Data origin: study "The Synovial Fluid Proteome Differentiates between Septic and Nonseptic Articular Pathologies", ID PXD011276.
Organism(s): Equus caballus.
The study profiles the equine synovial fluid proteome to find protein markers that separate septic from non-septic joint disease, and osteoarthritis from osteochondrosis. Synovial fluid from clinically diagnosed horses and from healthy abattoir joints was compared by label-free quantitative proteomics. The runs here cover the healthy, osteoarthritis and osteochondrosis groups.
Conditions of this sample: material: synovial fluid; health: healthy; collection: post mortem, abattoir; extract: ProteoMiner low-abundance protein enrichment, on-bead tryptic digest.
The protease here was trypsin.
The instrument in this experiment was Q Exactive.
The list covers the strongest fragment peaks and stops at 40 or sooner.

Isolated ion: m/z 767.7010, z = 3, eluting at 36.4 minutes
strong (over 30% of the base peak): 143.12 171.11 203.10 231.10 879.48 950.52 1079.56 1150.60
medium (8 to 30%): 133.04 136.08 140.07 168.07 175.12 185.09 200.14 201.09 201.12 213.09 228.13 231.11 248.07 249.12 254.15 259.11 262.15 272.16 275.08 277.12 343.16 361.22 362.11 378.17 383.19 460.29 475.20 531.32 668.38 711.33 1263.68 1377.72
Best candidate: AVTEFESC(cam)NLAEAPNHAVVSR 0.99
Elemental formula: C97H153N29O34S | Theoretical neutral mass: 2300.0855 Da | Mass error: -1.9 ppm | Share of listed intensity explained: 93% | Bond coverage: 14 of 20 | Measured neutral mass: 2300.081 Da | Order not fixed by the main ion series: A1-V2, E4-C8, P14-N15
Peak labels:
mz,ion
143.12,a2
879.48,y8
171.11,b2
231.10,internal-TE
1150.60,y11
950.52,y9
1079.56,y10
203.10,internal-TE-CO
254.15,b3-H2O
175.12,y1
361.22,y3
277.12,internal-EF
272.16,b3
248.07,internal-SC(cam)
249.12,internal-EF-CO
531.32,y5
460.29,y4
275.08,internal-C(cam)N
383.19,b4-H2O
362.11,internal-SC(cam)N
378.17,internal-TEF
262.15,y2
668.38,y6
213.09,internal-TE-H2O
1263.68,y12
228.13,internal-NL
201.09,internal-AE
133.04,imm C(cam)
475.20,internal-SC(cam)NL
259.11,internal-EF-H2O
201.12,internal-VT
200.14,internal-NL-CO
1377.72,y13